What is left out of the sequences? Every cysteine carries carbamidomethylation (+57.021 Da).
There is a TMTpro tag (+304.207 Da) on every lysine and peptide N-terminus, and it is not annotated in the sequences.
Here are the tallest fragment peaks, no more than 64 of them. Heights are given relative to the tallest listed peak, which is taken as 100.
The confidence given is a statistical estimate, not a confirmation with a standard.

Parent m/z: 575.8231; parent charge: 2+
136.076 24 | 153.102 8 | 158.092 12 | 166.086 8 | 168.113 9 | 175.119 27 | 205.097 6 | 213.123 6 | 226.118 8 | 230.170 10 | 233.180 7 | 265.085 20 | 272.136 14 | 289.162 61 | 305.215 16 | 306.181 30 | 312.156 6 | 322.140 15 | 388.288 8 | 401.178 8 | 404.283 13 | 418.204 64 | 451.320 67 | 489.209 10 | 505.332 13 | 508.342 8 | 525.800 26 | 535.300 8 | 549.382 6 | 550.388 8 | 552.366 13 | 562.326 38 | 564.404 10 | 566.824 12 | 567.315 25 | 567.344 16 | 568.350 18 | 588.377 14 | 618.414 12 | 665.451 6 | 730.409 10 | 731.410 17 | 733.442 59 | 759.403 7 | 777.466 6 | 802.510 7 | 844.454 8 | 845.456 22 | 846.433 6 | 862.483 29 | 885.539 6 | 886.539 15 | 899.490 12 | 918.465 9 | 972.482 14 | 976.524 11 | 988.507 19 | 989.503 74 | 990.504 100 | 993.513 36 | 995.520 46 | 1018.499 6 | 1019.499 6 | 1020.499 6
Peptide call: SLLDENR, probability 99%
Formula: C42[13C]7H84N12[15N]2O17 | Calculated mass: 1149.6314 Da | Matched intensity: 29% | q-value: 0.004 | From protein: Cullin-4B (Cul4b, A2A432) | Neutral mass: 1149.632 Da | Residues the ladder does not order: none
What each peak is:
* 158.092 = y1-NH3
* 175.119 = y1
* 272.136 = y2-NH3
* 289.162 = y2
* 305.215 = cleaved tag
* 401.178 = y3-NH3
* 418.204 = y3
* 505.332 = b2
* 567.315 = p-NH3^2+
* 618.414 = b3
* 733.442 = b4
* 759.403 = y6
* 862.483 = b5
* 976.524 = b6

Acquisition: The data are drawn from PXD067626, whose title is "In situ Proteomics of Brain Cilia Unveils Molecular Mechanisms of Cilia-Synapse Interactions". The analysed material came from Mus musculus. Experimental condition: extract: streptavidin-enriched biotinylated proteins; fraction: fraction 3. Protein digestion was performed with trypsin. Tandem mass spectra were obtained by HCD.